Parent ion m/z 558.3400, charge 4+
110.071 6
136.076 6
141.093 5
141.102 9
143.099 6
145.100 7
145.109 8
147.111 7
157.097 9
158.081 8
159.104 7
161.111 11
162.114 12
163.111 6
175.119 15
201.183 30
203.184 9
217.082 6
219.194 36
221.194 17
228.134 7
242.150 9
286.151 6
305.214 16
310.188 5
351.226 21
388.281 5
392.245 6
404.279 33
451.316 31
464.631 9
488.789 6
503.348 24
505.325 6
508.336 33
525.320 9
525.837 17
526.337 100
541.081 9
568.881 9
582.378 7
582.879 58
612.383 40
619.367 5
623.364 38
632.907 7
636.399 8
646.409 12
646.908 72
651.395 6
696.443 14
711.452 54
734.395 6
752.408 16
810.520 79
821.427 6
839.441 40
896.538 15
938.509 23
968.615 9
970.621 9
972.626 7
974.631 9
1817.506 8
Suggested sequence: [iTRAQ8plex]-SLNK[iTRAQ8plex]LQVSEDGK[iTRAQ8plex]
How sure: 0.90
Chemical formula: C76[13C]21H168N25[15N]3O30; Backbone bonds with an ion: 11 of 11
Peak labels: 217.08: internal SE, 228.13: internal LN, 242.15: internal LQ, 305.21: whole tag, 392.25: b1, 451.32: y1, 505.33: b2, 508.34: y2, 526.34: b4²⁺, 582.88: b5²⁺, 619.37: b3, 623.36: y3, 646.91: b6²⁺, 696.44: b7²⁺, 734.40: y4-H2O, 752.41: y4, 821.43: y5-H2O, 839.44: y5, 938.51: y6

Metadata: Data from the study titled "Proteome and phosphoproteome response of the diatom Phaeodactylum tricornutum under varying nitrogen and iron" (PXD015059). Sample species: Phaeodactylum tricornutum. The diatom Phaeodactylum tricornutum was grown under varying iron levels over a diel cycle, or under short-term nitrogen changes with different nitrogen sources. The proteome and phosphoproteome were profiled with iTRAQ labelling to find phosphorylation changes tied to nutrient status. Spectrometer: LTQ Orbitrap Velos.